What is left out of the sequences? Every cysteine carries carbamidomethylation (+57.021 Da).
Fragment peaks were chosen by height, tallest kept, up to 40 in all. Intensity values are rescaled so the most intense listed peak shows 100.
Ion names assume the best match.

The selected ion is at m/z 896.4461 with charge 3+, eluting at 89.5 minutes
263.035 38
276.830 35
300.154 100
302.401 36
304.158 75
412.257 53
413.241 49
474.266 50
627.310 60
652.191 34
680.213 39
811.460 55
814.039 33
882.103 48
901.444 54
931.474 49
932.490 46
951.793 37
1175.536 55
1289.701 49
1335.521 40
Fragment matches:
304.16 → y2
474.27 → y3
931.47 → y7
1175.54 → y9
300.15 → b3
413.24 → b4
811.46 → b8
Candidates:
1. AVELLGDIVQNCSLEDSQIEK(+42.01)ER	probable
Backbone bonds with an ion: 7 of 22 | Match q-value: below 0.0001 | Source protein: Cytochrome b-c1 complex subunit 1, mitochondrial (UQCRC1, P31930) | Organism: Homo sapiens | Observed mass: 2686.316 Da

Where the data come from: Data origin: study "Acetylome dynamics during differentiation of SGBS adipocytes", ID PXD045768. The sample derives from Homo sapiens. Proteins were subjected to digestion with trypsin. Instrument | Q Exactive HF.